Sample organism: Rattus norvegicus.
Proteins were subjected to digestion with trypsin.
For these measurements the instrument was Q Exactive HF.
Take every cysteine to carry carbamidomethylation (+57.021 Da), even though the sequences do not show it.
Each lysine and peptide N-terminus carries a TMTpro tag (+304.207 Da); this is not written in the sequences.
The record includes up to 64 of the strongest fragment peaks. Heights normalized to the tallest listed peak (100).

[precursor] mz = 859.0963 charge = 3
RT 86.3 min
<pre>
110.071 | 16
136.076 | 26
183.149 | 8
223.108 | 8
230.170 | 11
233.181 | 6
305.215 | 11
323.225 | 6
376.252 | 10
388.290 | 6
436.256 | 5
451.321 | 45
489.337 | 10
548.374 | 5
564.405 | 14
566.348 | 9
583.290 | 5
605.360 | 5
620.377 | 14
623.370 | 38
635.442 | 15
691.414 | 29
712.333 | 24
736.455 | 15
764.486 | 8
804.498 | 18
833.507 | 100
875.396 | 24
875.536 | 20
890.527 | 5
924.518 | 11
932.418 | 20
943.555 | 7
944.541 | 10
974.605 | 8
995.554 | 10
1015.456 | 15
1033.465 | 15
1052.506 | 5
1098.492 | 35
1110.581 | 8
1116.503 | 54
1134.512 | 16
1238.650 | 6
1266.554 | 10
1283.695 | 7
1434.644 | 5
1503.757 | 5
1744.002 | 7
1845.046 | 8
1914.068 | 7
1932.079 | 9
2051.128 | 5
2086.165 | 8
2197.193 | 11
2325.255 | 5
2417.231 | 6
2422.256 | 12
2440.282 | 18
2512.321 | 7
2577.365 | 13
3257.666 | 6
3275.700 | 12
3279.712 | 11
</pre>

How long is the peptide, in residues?
17 residues long.

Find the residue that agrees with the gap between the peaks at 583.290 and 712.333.
For a gap of 129.043, the match is glutamate (E), with residue mass 129.043.

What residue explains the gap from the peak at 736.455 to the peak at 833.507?
The two peaks differ by 97.052; this matches proline (P), residue mass 97.053.

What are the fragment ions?
451.321	y1 +K
566.348	y2 +D
623.370	y3 +G
736.455	y4 +L
833.507	y5 +P
436.256	b1 +M
583.290	b2 +M[+15.9949]
712.333	b3 +E
875.396	b4 +Y
932.418	b5 +G
1033.465	b6 +T
1134.512	b7 +T
605.360	y3-18
943.555	y6-18
944.541	y6-17
1015.456	b6-18
1116.503	b7-18
136.076	immonium Y
305.215	tag ion

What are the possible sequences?
MM[+15.9949]EYGTTMVSYQPLGDK [98%]